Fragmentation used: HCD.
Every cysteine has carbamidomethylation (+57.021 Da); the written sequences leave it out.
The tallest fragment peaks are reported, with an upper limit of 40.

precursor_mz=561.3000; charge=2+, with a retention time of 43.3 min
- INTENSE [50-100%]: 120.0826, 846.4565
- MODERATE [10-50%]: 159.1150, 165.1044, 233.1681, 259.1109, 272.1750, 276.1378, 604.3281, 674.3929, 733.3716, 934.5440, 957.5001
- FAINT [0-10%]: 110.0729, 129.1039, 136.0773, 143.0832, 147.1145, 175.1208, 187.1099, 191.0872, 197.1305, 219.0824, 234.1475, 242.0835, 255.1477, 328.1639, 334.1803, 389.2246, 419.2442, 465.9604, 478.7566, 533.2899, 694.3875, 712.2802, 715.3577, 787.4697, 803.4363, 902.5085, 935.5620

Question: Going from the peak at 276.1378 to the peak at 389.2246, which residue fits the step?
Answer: The spacing comes out at 113.0868. That corresponds to leucine or isoleucine (L/I), residue mass 113.0841.

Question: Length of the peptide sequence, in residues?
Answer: Residue count: 9.

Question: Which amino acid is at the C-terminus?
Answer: Arginine (R).

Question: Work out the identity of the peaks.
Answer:
175.12,y1 +R
272.18,y2 +P
419.24,y3 +F
533.29,y4 +N
604.33,y5 +A
733.37,y6 +E
846.46,y7 +I
276.14,b2 +FQ
389.22,b3 +I
255.15,y2-NH3
715.36,y6-H2O
478.76,y8-H2O^2
259.11,b2-NH3
120.08,Imm-F

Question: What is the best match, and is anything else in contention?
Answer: FQIEANFPR
Estimated probability: 90%

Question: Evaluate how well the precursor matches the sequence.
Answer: Since the calculated m/z is 561.2905, the error works out to +16.8 ppm.

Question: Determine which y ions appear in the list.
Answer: y1, y2, y3, y4, y5, y6 and y7.